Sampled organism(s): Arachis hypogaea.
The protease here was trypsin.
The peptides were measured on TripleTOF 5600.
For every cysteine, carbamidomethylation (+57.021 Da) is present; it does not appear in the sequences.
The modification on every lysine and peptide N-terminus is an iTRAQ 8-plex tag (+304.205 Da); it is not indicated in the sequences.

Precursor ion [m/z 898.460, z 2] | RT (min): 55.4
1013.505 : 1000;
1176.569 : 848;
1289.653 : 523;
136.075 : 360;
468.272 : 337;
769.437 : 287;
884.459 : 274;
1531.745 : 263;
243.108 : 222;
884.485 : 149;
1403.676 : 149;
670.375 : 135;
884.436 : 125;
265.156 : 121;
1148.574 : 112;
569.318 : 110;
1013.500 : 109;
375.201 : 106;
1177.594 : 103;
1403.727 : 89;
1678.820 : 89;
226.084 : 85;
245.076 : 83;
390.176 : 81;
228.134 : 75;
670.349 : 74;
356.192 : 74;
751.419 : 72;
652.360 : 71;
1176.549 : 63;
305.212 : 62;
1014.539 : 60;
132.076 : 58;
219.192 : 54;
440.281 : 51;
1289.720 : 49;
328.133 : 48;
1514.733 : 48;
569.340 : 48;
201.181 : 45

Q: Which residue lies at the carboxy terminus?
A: Valine, written V.

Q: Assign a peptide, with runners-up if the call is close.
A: YTTVDEYLNQFV
Probability correct: 0.99
Other contenders: none

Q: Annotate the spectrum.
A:
b6 1013.505
b7 1176.569
b8 1289.653
immonium Y 136.075
b1 468.272
b4 769.437
b5 884.459
b10 1531.745
internal-NQ 243.108
b9 1403.676
b3 670.375
y2 265.156
a7 1148.574
b2 569.318
y3-H2O 375.201
b11 1678.820
internal-DE 245.076
internal-NQF 390.176
internal-LN 228.134
internal-LNQ 356.192
b4-H2O 751.419
b3-H2O 652.360
tag ion 305.212
a1 440.281
b10-NH3 1514.733

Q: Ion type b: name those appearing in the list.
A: b1, b2, b3, b4, b5, b6, b7, b8, b9, b10 and b11.